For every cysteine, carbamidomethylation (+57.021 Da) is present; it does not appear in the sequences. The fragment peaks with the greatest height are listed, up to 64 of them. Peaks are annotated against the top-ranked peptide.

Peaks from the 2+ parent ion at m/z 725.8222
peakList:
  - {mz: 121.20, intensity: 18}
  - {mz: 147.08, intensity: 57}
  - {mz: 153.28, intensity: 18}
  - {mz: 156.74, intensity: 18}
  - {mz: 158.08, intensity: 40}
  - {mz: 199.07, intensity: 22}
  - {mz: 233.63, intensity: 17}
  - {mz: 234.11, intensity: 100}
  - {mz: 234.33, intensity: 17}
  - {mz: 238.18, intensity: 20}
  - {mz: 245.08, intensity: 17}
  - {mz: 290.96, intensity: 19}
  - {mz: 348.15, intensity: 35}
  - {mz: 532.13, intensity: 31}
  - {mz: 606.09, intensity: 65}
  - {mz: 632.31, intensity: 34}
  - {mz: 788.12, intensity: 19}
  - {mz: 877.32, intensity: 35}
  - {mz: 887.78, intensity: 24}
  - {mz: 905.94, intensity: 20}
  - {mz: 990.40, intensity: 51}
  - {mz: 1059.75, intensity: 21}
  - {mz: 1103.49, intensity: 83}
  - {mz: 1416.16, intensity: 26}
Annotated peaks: 147.08 = y1 | 234.11 = y2 | 348.15 = y3 | 1103.49 = b11
Candidate peptides: {"VMGEPISQSSSNSQ": "35%", "anything else": "65%"}

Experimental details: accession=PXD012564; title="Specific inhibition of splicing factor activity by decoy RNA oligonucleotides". The sample was obtained from Homo sapiens. Sample details: strain: HEK293; material: nuclear extract; extract: biotinylated RNA oligonucleotide pull-down. The peptides result from digestion with trypsin. Mass spectrometer: Q Exactive. Fragment m/z values are singly charged equivalents where a charge could be assigned, and as recorded otherwise.